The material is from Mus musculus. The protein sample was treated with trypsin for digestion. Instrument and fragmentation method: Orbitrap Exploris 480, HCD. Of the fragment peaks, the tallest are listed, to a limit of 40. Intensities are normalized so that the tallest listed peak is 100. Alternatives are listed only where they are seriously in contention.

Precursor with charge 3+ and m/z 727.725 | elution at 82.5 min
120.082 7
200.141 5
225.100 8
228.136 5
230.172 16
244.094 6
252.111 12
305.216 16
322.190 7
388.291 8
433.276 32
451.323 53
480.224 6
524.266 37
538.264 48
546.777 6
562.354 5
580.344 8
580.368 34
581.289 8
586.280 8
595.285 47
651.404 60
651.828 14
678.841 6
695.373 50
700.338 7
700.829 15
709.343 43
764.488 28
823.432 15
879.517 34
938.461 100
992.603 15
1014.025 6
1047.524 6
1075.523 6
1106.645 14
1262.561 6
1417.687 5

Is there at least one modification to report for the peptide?
Yes, report a TMTpro tag on the N-terminus and a TMTpro tag on K13.

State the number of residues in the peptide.
The peptide is 13 residues long.

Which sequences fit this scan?
(+304.21)-QFDQDHNLDLAEK(+304.21) (0.99)

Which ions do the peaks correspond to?
b5 (938.461), y3 (651.404), y1 (451.323), b3 (695.373), b6^2+ (538.264), b7^2+ (595.285), b9^2+ (709.343), y2 (580.368), y5 (879.517), b1 (433.276), y4 (764.488), intact tag (305.216), y6 (992.603), b4 (823.432), b9-NH3^2+ (700.829), y7 (1106.645), b8^2+ (651.828), internal HN (252.111), b2 (580.344), b7-H2O^2+ (586.280), b9-H2O^2+ (700.338), immonium F (120.082), internal DQ (244.094), b6 (1075.523), internal DHNL (480.224), a6 (1047.524), b9 (1417.687), internal NL (228.136), internal NL-CO (200.141), y2-H2O (562.354)

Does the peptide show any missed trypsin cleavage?
No site was missed.

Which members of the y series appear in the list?
y1, y2, y3, y4, y5, y6 and y7.